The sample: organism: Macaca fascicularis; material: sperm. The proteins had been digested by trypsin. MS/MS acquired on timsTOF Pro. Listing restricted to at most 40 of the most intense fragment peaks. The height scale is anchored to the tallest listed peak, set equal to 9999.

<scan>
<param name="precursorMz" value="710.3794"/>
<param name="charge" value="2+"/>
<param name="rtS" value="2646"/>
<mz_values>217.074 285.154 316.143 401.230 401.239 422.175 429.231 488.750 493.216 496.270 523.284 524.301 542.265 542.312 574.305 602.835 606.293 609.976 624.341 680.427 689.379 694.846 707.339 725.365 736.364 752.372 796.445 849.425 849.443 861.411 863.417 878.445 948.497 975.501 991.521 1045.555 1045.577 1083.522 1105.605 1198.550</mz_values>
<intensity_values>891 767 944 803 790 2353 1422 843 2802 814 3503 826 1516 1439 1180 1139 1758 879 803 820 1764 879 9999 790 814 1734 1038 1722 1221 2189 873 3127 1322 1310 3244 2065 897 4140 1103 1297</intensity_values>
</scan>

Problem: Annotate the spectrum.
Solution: {"422.175": "y3 +SC[Carbamidomethyl]R", "493.216": "y4 +A", "606.293": "y5 +L", "707.339": "y6 +T", "878.445": "y7 +K[Carbamyl]", "991.521": "y8 +L", "496.270": "y8++", "316.143": "b3 +SEV", "429.231": "b4 +L", "542.312": "b5 +L", "861.411": "y7-NH3", "524.301": "b5-H2O", "796.445": "b7-H2O"}

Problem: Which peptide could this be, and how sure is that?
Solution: SEVLLK[Carbamyl]TLASC[Carbamidomethyl]R [90%]

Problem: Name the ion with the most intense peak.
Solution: That peak, m/z 707.339, is y6: the last 6 residues (TLASCR), charge 1+.

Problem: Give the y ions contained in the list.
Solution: y3, y4, y5, y6, y7 and y8.

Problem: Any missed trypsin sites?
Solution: No site was missed.